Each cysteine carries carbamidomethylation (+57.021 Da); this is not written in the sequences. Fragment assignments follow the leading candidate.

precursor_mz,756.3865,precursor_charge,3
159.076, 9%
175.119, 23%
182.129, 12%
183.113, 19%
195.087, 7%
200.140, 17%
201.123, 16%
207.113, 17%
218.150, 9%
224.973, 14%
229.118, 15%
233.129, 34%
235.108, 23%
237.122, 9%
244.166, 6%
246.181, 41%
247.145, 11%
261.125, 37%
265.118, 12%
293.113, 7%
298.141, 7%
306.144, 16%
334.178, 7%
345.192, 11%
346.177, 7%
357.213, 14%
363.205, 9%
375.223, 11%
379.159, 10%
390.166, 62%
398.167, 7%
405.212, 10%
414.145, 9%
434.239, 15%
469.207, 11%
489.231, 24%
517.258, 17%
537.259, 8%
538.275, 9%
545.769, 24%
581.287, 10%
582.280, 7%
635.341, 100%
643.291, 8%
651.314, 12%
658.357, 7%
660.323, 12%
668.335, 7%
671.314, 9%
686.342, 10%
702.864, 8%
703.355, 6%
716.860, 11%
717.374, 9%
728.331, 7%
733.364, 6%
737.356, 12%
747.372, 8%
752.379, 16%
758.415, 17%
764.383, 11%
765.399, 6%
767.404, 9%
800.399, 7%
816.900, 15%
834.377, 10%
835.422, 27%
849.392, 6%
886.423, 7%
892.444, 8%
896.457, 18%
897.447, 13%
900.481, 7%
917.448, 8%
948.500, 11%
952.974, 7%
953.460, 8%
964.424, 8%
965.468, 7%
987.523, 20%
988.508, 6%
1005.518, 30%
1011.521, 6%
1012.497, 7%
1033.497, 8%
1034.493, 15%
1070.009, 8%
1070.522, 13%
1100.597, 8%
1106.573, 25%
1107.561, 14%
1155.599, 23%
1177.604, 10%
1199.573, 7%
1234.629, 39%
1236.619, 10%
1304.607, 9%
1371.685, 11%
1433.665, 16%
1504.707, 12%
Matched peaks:
246.181 → y2
375.223 → y3
635.341 → y5
764.383 → y6
835.422 → y7
948.500 → y8
1005.518 → y9
1106.573 → y10
1177.604 → y11
1234.629 → y12
1371.685 → y13
686.342 → y13(2+)
800.399 → y15(2+)
917.448 → y17(2+)
952.974 → y18(2+)
1034.493 → y19(2+)
1070.009 → y20(2+)
200.140 → b2
363.205 → b3
434.239 → b4
668.335 → b6
767.404 → b7
896.457 → b8
1033.497 → b9
517.258 → b9(2+)
545.769 → b10(2+)
581.287 → b11(2+)
660.323 → b13(2+)
716.860 → b14(2+)
752.379 → b15(2+)
816.900 → b16(2+)
357.213 → y3-H2O
987.523 → y9-H2O
988.508 → y9-NH3
182.129 → b2-H2O
183.113 → b2-NH3
345.192 → b3-H2O
346.177 → b3-NH3
651.314 → b6-NH3
537.259 → b10-NH3(2+)
159.076 → int. TG
195.087 → int. HG
201.123 → int. VE-CO
207.113 → int. AY-CO
229.118 → int. VE
233.129 → int. PY-CO
235.108 → int. AY
261.125 → int. PY
265.118 → int. YE-CO
293.113 → int. YE
298.141 → int. AEP
306.144 → int. AYA
334.178 → int. YAV
390.166 → int. EPY
398.167 → int. YAY
405.212 → int. AYAV
469.207 → int. AYAY
489.231 → int. PYEV
Ranked matches:
1. KAYAYAVEHGATGIAEPYEVK | firm
Chemical formula: C104H155N25O32
Calculated mass: 2266.1270 Da
Bonds covered: 17 of 20
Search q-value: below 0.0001
Order not fixed by the main ion series: Y5-A6, P17-Y18, V20-K21

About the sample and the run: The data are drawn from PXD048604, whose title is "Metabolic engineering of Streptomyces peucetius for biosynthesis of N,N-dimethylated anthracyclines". Species of origin: Streptomyces peucetius subsp. caesius. The protein sample was treated with trypsin for digestion. MS instrument: Q Exactive HF | fragmentation: HCD.